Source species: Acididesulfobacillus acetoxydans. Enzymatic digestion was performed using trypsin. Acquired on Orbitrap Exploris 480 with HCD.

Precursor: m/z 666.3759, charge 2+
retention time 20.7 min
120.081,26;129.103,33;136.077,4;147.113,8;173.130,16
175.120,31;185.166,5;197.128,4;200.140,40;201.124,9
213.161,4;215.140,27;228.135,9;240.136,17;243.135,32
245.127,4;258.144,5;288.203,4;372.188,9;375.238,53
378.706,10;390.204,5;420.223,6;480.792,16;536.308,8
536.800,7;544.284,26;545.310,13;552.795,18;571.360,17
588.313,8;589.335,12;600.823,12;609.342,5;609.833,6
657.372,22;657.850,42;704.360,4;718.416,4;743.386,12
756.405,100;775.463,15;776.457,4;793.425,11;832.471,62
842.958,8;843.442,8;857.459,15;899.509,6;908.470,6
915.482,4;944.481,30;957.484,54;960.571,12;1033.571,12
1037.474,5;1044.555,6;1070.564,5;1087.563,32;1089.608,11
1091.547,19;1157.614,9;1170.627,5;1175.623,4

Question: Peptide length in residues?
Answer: It contains 12 residues.

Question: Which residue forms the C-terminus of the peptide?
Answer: The residue is arginine (R).

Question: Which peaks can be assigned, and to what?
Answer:
| m/z | ion |
|---|---|
| 175.120 | y1 +R |
| 288.203 | y2 +L |
| 571.360 | y5 +PSV |
| 718.416 | y6 +F |
| 775.463 | y7 +G |
| 832.471 | y8 +G |
| 960.571 | y9 +K |
| 480.792 | y9++ |
| 1089.608 | y10 +E |
| 545.310 | y10++ |
| 609.833 | y11++ +E |
| 243.135 | b2 +LE |
| 1044.555 | b10 |
| 1157.614 | b11 +L |
| 536.308 | y10-H2O++ |
| 536.800 | y10-NH3++ |
| 600.823 | y11-H2O++ |
| 743.386 | b7-H2O |
| 372.188 | b7-H2O++ |
| 215.140 | a2 |
| 657.372 | prec-H2O++ |
| 657.850 | prec-NH3++ |
| 120.081 | immonium F |

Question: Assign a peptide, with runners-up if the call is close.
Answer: LEEKGGFPSVLR
Confidence: 0.99
Also possible: none found
Looks chimeric with: NIPFRDVDISR, 2+, precursor 666.36. Ions: b2 228.135, y3 375.238, y5 589.335, y6 704.360, b8 957.484, b9 1070.564